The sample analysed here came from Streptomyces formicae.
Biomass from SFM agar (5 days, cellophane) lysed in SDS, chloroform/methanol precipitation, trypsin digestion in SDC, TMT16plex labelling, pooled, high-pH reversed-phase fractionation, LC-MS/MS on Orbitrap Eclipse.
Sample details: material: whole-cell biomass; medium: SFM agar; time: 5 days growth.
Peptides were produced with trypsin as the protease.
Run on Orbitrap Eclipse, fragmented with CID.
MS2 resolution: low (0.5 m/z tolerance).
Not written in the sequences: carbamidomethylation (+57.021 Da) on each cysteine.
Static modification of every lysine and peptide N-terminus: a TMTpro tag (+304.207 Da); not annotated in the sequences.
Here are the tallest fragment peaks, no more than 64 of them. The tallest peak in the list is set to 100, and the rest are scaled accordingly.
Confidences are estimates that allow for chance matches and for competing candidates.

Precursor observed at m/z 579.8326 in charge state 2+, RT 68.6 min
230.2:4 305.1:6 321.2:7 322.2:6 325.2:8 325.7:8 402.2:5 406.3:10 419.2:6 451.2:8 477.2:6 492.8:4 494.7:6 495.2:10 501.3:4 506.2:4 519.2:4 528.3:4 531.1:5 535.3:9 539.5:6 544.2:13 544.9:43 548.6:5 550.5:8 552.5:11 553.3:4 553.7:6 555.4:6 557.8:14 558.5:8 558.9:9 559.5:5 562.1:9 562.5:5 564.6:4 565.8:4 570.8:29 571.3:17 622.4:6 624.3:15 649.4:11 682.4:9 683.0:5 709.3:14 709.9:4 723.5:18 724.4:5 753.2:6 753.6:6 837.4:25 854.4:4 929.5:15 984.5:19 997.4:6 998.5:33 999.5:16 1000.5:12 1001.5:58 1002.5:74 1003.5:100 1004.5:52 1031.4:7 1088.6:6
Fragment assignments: 322.2 y2 +FR, 535.3 y4 +VN, 682.4 y5 +F, 753.6 y6 +A, 406.3 b1 +T, 477.2 b2 +A, 624.3 b3 +F, 723.5 b4 +V, 837.4 b5 +N, 984.5 b6 +F, 305.1 y2-NH3, 419.2 y3-NH3, 570.8 precursor-H2O(2+), 724.4 b4 isotope
Match: TAFVNFR 99%
Elemental formula: C48[13C]7H84N12[15N]2O13; Calculated mass: 1157.6518 Da; Precursor error: -1.0 ppm; Explained intensity: 20%; Bonds covered: 6 of 6; From protein: Peptidase M24 domain-containing protein (KY5_3992, A0A291QB20); Residues: 71-77